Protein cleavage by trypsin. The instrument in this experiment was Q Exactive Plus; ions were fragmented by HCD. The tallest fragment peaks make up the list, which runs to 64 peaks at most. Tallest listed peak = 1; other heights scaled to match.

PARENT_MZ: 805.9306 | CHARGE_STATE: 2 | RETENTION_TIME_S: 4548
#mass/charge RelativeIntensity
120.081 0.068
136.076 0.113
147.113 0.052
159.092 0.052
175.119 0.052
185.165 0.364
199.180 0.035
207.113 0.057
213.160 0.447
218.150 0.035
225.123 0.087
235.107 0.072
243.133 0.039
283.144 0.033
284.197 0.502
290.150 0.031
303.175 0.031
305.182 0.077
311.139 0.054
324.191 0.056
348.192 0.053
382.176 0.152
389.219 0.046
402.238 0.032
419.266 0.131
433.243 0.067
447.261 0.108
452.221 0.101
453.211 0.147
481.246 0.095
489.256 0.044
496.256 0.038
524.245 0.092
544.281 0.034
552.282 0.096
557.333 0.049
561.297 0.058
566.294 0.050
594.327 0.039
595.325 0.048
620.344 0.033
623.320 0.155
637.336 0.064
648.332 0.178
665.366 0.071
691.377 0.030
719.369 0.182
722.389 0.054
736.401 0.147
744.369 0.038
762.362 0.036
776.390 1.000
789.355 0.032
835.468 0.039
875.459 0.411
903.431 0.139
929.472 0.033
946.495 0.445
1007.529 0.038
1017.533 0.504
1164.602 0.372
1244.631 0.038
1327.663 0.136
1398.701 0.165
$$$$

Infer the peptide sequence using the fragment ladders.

Precursor (2+) at m/z 805.9306: neutral mass 1609.847 Da.

Series: y; read from: C-terminus; start: water plus a proton (19.018):
y1 147.113: +128.095 = K
y2 218.150: +71.037 = A
y3 305.182: +87.032 = S
y4 433.243: +128.061 = Q
y5 561.297: +128.054 = Q
y6 648.332: +87.035 = S
y7 719.369: +71.037 = A
y8 776.390: +57.021 = G
y9 875.459: +99.069 = V
y10 946.495: +71.036 = A
y11 1017.533: +71.038 = A
y12 1164.602: +147.069 = F
y13 1327.663: +163.061 = Y
y14 1398.701: +71.038 = A
Interval from the last y ion to the full peptide (MH+): 212.15 = a gap consistent with L/I + V

b ladder (N-terminus first), start = proton (1.007):
b2 213.160: +212.153 = a gap consistent with L/I + V
b3 284.197: +71.037 = A
b4 447.261: +163.064 = Y
b5 594.327: +147.066 = F
b6 665.366: +71.039 = A
b7 736.401: +71.035 = A
b8 835.468: +99.067 = V

Result: {212.153}AYFAAVGASQQSAK, incomplete where a mass is shown.

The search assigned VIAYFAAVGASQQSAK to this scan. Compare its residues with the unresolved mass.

- VI: calculated 212.152, observed 212.153
Whole peptide: calculated 1609.846 Da, measured 1609.847.

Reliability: 0.99
Peak annotations:
imm F 120.081
imm Y 136.076
y_1+ 147.113
a_2+ 185.165
int AY-CO 207.113
b_2+ 213.160
y_2+ 218.150
int AY 235.107
int YF-CO 283.144
b_3+ 284.197
int FAA 290.150
y_3+ 305.182
int YF 311.139
int IAY 348.192
int AYF 382.176
int FAAV 389.219
a_4+ 419.266
y_4+ 433.243
b_4+ 447.261
int AYFA 453.211
y_5+ 561.297
b_5+ 594.327
y_6+ 648.332
b_6+ 665.366
y_7+ 719.369
b_7+ 736.401
y_8+ 776.390
b_8+ 835.468
y_9+ 875.459
y_10-NH3+ 929.472
y_10+ 946.495
y_11+ 1017.533
y_12+ 1164.602
y_13+ 1327.663
y_14+ 1398.701